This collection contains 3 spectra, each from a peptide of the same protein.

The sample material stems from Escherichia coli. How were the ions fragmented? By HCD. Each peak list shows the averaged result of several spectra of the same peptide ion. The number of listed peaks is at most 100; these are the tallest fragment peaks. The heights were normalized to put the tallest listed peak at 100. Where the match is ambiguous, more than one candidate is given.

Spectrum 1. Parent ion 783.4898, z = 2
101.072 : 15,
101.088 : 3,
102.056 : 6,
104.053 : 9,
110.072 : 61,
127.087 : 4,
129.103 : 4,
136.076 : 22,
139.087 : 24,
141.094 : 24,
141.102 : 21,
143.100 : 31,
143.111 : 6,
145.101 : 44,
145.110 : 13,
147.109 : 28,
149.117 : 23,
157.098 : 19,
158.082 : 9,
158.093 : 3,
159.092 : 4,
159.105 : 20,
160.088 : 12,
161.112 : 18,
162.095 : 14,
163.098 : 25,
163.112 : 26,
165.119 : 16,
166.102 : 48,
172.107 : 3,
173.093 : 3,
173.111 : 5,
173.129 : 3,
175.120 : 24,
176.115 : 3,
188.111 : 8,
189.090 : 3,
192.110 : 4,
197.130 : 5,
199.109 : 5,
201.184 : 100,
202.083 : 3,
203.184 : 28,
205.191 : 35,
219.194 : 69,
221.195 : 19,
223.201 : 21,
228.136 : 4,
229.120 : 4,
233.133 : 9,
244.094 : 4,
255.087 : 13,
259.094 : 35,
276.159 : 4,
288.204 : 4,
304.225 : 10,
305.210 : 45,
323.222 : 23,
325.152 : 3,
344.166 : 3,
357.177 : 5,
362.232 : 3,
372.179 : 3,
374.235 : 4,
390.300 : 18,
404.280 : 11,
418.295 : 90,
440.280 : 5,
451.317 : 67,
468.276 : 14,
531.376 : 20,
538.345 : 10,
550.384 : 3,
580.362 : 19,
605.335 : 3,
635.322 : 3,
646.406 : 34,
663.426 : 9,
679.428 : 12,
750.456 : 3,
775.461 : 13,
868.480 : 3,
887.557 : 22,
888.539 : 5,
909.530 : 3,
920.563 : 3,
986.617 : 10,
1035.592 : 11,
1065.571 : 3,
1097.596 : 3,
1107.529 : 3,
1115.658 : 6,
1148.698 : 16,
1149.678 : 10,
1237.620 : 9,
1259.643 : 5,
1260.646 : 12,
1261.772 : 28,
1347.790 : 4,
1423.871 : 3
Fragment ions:
- b_1, 418.295
- y_1, 451.317
- intact tag, 305.210
- b_3, 646.406
- b_5, 887.557
- b_2, 531.376
- y_2, 580.362
- a_1, 390.300
- y_7, 1148.698
- Q immonium, 101.072
- y_3, 679.428
- y_6, 1035.592
- b_6, 986.617
- E immonium, 102.056
- b_7, 1115.658
- int. IDQ, 357.177
- y_5, 920.563
Candidates, best first:
  [iTRAQ8plex]-IIDQLVEK[iTRAQ8plex] - 99%

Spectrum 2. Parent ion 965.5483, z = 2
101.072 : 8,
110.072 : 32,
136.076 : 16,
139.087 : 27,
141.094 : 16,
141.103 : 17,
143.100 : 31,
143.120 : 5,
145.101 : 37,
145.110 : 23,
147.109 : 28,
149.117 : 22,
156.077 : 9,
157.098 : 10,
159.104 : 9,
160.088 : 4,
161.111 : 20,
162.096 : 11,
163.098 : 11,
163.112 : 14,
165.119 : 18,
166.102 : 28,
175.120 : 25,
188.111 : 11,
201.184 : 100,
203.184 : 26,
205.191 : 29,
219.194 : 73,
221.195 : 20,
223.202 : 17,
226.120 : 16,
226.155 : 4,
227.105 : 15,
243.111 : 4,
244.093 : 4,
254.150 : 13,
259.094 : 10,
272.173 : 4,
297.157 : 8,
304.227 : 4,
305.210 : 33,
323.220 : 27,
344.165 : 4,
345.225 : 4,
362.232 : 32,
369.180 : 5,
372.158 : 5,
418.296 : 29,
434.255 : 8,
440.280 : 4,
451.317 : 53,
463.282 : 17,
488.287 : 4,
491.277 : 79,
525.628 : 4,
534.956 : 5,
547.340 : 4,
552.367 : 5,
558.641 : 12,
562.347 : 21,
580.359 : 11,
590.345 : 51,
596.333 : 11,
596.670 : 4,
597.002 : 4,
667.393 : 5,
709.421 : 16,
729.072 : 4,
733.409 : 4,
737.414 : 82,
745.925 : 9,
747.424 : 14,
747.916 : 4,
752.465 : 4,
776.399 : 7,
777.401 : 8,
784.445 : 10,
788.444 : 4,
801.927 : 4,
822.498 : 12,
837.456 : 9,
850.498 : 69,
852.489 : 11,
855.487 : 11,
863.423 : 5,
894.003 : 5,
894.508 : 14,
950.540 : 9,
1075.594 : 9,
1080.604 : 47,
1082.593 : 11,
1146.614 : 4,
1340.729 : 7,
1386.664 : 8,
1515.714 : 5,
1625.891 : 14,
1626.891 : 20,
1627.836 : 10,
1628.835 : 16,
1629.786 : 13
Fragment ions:
- b_4, 737.414
- b_2, 491.277
- b_5, 850.498
- y_1, 451.317
- b_3, 590.345
- y_7, 1080.604
- intact tag, 305.210
- b_1, 362.232
- a_3, 562.347
- a_2, 463.282
- y_3-H2O, 709.421
- a_5, 822.498
- y_5, 855.487
- y_2, 580.359
- y_4, 784.445
- y_5-H2O, 837.456
- b_7, 1075.594
- int. PQA, 297.157
- Q immonium, 101.072
- y_9, 1340.729
Candidates, best first:
  [iTRAQ8plex]-GEVFLPQAGFEK[iTRAQ8plex] - 99%

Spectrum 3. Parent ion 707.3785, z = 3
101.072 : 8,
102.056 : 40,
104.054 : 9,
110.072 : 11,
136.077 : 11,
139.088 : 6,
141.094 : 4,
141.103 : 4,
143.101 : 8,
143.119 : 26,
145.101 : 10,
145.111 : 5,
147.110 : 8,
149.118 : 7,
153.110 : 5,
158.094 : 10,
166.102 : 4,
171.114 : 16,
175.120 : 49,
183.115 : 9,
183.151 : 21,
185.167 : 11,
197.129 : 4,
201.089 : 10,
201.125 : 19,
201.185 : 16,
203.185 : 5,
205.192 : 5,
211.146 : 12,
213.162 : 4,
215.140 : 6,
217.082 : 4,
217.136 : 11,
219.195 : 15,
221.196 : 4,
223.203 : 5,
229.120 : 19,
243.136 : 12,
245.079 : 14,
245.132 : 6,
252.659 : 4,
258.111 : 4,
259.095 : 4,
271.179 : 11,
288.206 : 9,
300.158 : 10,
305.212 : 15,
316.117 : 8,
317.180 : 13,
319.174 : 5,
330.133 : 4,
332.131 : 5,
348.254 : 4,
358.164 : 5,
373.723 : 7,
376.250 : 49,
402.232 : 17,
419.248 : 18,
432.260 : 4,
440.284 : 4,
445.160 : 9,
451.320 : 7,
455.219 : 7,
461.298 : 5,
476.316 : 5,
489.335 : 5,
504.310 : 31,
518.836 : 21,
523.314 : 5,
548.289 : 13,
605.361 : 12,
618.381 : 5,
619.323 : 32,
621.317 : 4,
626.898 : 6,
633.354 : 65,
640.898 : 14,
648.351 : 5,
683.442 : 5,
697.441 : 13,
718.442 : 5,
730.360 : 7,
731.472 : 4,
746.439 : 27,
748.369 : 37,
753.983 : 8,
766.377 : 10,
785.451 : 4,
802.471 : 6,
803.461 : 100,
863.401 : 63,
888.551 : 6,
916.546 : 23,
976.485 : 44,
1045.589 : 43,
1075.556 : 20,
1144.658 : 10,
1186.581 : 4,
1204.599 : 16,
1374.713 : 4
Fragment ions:
- b_5, 803.461
- b_3, 633.354
- y_7, 863.401
- y_1, 175.120
- b_1, 376.250
- y_8, 976.485
- b_7, 1045.589
- E immonium, 102.056
- y_6, 748.369
- y_5, 619.323
- b_2, 504.310
- b_4, 746.439
- int. LG-CO, 143.119
- b_6, 916.546
- y_9, 1075.556
- int. EV-CO, 201.125
- int. EV, 229.120
- y_3, 419.248
- int. LG, 171.114
- y_10, 1204.599
- intact tag, 305.212
- int. DE, 245.079
- y_4, 548.289
- a_3, 605.361
- int. EL, 243.136
- int. ML-CO, 217.136
- y_2-NH3, 271.179
- int. VI-CO, 185.167
- int. ELG, 300.158
- y_1-NH3, 158.094
- b_8, 1144.658
- int. EA, 201.089
- y_2, 288.206
- int. DEAE, 445.160
- M immonium, 104.054
- Q immonium, 101.072
- int. DEA, 316.117
- y_6-H2O, 730.360
- a_6, 888.551
- int. ML, 245.132
- int. EL-CO, 215.140
- int. IDE, 358.164
- a_4, 718.442
- a_2, 476.316
- int. AEM, 332.131
- y_12, 1374.713
- int. EAE, 330.133
- int. DE-CO, 217.082
- int. QE, 258.111
- int. VI, 213.162
- b_5-H2O, 785.451
- a_1, 348.254
- y_10-H2O, 1186.581
Candidates, best first:
  [iTRAQ8plex]-AQELGIEVIDEAEMLR - 99%

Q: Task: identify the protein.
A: DNA ligase (ligA, P15042).

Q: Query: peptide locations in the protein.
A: GEVFLPQAGFEK (172-183), IIDQLVEK (458-465), AQELGIEVIDEAEMLR (652-667).

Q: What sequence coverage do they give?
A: 5%, that is 36 of 671 residues.